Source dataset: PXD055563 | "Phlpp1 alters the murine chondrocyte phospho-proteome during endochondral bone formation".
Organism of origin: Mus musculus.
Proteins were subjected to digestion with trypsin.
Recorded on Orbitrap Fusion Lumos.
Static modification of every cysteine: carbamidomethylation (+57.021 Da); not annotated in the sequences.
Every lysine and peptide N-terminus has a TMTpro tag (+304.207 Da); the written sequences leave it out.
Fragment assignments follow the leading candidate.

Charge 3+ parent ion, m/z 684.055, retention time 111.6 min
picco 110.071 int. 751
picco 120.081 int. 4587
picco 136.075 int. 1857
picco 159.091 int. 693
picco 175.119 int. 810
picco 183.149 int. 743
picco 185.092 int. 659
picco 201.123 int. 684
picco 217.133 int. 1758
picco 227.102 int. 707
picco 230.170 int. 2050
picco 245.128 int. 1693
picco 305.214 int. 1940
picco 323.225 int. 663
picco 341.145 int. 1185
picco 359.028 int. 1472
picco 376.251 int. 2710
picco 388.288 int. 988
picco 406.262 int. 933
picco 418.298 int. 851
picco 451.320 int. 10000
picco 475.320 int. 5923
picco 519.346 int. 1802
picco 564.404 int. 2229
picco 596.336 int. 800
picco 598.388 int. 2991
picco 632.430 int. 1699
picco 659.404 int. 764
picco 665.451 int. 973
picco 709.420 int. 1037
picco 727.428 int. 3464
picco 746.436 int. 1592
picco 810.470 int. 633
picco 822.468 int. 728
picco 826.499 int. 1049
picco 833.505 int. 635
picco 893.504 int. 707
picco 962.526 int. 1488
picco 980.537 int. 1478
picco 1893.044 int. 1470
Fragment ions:
- 451.32: y1
- 598.39: y2
- 727.43: y3
- 826.50: y4
- 376.25: b1
- 475.32: b2
- 659.40: b4
- 746.44: b5
- 893.50: b6
- 980.54: b7
- 709.42: y3-H2O
- 962.53: b7-H2O
- 185.09: internal PS
- 217.13: internal PF-CO
- 245.13: internal PF
- 120.08: imm. F
- 305.21: cleaved tag
Matches:
1. AVPSSFSPFVEFK (0.99)
Modifications: only the fixed ones
Calculated monoisotopic mass: 2049.1432 Da
Explained intensity: 63%
Backbone bonds with an ion: 10 of 12
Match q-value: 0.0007
Protein: Nuclear factor related to kappa-B-binding protein (Nfrkb, Q6PIJ4)
Neutral mass: 2049.143 Da